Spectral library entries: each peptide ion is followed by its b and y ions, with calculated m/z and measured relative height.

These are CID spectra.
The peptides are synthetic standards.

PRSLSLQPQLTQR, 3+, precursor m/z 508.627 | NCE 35
171.10 4 b3++
175.12 1 y1+
254.16 1 b2+
259.16 1 y4++
271.16 1 b5++
303.18 2 y2+
323.19 1 y5++
327.70 3 b6++
341.19 1 b3+
371.71 100 y6++
391.73 68 b7++
404.23 9 y3+
435.74 5 y7++
440.26 3 b8++
454.28 4 b4+
492.29 3 y8++
504.29 1 b9++
517.31 7 y4+
535.80 2 y9++
541.31 3 b5+
560.83 10 b10++
592.34 1 y10++
611.35 3 b11++
645.37 3 y5+
654.39 9 b6+
675.38 4 b12++
742.42 60 y6+
782.45 44 b7+
870.48 3 y7+
879.50 1 b8+
983.56 1 y8+
1007.56 1 b9+
1120.65 1 b10+

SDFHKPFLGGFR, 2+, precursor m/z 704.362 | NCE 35
203.07 1 b2+
322.19 1 y2+
350.13 1 b3+
356.67 1 b6++
379.21 1 y3+
397.22 1 y7++
430.21 1 b7++
436.23 3 y4+
461.27 2 y8++
486.75 1 b8++
487.19 16 b4+
515.26 1 b9++
529.80 8 y9++
549.31 1 y5+
603.33 38 y10++
615.29 26 b5+
617.31 1 b11++
660.85 1 y11++
696.38 2 y6+
712.34 1 b6+
793.44 100 y7+
859.41 1 b7+
921.53 24 y8+
972.49 2 b8+
1029.52 1 b9+
1058.59 2 y9+
1086.54 1 b10+
1205.66 1 y10+
1233.61 1 b11+

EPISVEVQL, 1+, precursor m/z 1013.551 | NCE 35
340.19 3 b3+
359.23 3 y3+
427.22 3 b4+
488.27 9 y4+
526.29 34 b5+
587.34 4 y5+
655.33 42 b6+
674.37 13 y6+
754.40 100 b7+
787.46 3 y7+
882.46 85 b8+
884.51 2 y8+

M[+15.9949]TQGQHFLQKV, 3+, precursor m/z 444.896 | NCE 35
244.17 1 y4++
246.18 3 y2+
249.09 6 b2+
317.70 1 y5++
350.15 6 b6++
374.24 6 y3+
377.15 9 b3+
386.23 9 y6++
423.68 100 b7++
450.26 1 y7++
478.77 34 y8++
480.22 4 b8++
487.32 8 y4+
542.80 23 y9++
544.25 4 b9++
562.23 2 b5+
593.32 14 y10++
608.30 12 b10++
634.39 7 y5+
699.29 1 b6+
771.45 1 y6+
846.36 1 b7+
956.53 1 y8+
1087.50 1 b9+

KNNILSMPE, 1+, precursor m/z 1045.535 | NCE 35
357.19 1 b3+
376.15 1 y3+
463.19 1 y4+
470.27 3 b4+
576.27 1 y5+
583.36 8 b5+
670.39 7 b6+
689.35 1 y6+
801.43 100 b7+
803.40 1 y7+
898.48 13 b8+
917.44 1 y8+

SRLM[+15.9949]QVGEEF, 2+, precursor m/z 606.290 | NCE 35
244.14 3 b2+
295.13 12 y2+
357.22 2 b3+
366.20 1 b6++
394.71 1 b7++
424.17 2 y3+
459.23 11 b8++
481.19 19 y4+
504.26 12 b4+
523.75 100 b9++
580.26 10 y5+
632.32 13 b5+
708.32 8 y6+
731.39 54 b6+
788.41 7 b7+
855.36 1 y7+
917.45 36 b8+
968.44 4 y8+
1046.49 15 b9+

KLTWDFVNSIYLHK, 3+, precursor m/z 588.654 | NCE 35
172.12 1 b3++
199.13 2 y3++
242.19 4 b2+
265.16 1 b4++
280.66 2 y4++
284.17 8 y2+
337.21 4 y5++
343.23 3 b3+
380.72 11 y6++
396.21 3 b6++
397.26 11 y3+
437.74 24 y7++
445.74 3 b7++
487.28 11 y8++
502.76 5 b8++
529.31 6 b4+
546.28 20 b9++
560.32 96 y4+
618.32 9 y10++
644.34 25 b5+
673.40 30 y5+
684.35 2 b11++
711.36 21 y11++
760.44 40 y6+
761.89 62 y12++
791.41 63 b6+
809.42 40 b13++
818.43 100 y13++
874.48 69 y7+
890.48 32 b7+
973.55 7 y8+
1004.52 8 b8+
1091.55 9 b9+
1120.61 3 y9+
1204.64 2 b10+
1235.64 3 y10+
1367.70 1 b11+
1421.72 1 y11+
1480.78 1 b12+